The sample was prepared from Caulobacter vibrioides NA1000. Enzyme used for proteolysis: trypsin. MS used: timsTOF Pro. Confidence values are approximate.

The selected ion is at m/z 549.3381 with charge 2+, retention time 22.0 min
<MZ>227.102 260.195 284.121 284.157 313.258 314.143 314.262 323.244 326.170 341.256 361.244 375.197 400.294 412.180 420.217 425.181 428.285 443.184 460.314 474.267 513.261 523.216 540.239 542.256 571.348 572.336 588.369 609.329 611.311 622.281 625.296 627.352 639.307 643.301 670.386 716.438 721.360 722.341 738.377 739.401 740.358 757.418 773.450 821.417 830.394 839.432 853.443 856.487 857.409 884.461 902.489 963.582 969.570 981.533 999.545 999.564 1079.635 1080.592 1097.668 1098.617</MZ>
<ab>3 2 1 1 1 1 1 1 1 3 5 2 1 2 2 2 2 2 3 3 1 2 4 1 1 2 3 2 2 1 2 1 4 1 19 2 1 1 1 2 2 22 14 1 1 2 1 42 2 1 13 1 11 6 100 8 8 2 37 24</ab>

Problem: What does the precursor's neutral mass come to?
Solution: The m/z less the proton mass (1.00728), all multiplied by 2, is 1096.662 Da.

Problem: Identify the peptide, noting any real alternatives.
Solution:
1. KIVSPVVAER [0.99]

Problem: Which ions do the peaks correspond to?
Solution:
375.197 y3
474.267 y4
670.386 y6
757.418 y7
856.487 y8
969.570 y9
341.256 b3
428.285 b4
739.401 y7-H2O
323.244 b3-H2O
313.258 a3
400.294 a4
1097.668 prec
Probable co-eluting peptide: VPEGQQVTLK/2 at m/z 549.81, with y2 260.195, b3 326.170, y3 361.244, y4 460.314, y5 588.369, b6 639.307, b7 738.377, y7 773.450, y8 902.489, y9 999.545